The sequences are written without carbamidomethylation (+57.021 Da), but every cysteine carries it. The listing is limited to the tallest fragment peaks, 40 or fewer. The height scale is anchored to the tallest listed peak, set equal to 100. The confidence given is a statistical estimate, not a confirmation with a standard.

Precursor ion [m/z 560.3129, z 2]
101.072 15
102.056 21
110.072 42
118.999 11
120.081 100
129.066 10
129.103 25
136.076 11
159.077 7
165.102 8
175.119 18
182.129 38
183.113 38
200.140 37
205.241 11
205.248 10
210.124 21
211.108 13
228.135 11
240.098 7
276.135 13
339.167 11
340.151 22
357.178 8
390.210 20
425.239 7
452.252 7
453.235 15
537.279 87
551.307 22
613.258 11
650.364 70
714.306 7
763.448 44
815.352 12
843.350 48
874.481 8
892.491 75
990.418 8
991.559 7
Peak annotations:
* 175.119 = y1 +R
* 390.210 = y3 +NT
* 537.279 = y4 +F
* 650.364 = y5 +L
* 763.448 = y6 +L
* 892.491 = y7 +E
* 991.559 = y8 +V
* 228.135 = b2 +QV
* 357.178 = b3 +E
* 874.481 = y7-H2O
* 210.124 = b2-H2O
* 211.108 = b2-NH3
* 339.167 = b3-H2O
* 340.151 = b3-NH3
* 452.252 = b4-H2O
* 453.235 = b4-NH3
* 101.072 = a1
* 200.140 = a2
* 551.307 = prec-H2O++
* 102.056 = Imm-E
* 120.081 = Imm-F
Matches:
1. QVELLFNTR	99%
Molecular formula: C50H82N14O15
Explained intensity: 66%
Backbone bonds with an ion: 7 of 8
Taxon: Homo sapiens
Neutral mass: 1118.611 Da

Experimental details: Material from Homo sapiens was analysed. Recorded for this sample: strain: U2OS; material: cells; method: Q Exactive HF; fraction: F2. The protein sample was treated with trypsin for digestion. Ion dissociation was performed by HCD.